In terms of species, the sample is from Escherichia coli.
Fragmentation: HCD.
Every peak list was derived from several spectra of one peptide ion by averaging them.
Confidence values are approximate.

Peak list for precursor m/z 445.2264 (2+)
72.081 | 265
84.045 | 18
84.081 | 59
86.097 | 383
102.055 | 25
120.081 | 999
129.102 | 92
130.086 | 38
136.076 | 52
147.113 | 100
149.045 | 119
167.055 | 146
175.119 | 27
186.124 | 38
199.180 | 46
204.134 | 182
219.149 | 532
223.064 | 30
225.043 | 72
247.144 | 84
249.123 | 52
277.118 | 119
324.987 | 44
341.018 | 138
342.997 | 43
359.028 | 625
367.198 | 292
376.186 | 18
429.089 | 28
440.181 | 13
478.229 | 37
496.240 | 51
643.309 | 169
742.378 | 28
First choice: FVFEYGK (prob. 0.99)
Elemental formula: C45H60N8O11
Share of listed intensity explained: 66%
Residues whose order the peaks leave open: none
Ions assigned:
y(1)	147.113
y(2)	204.134
y(3)	367.198
y(4)	496.240
y(5)	643.309
y(6)	742.378
b(2)	247.144
y(1)-H2O	129.102
y(1)-NH3	130.086
y(2)-H2O	186.124
y(4)-H2O	478.229
a(2)	219.149
int FE-CO	249.123
int FE	277.118
int VFE	376.186
int FEY	440.181
imm(V)	72.081
imm(E-H2O)	84.045
imm(K-NH3)	84.081
imm(E)	102.055
imm(F)	120.081
imm(Y)	136.076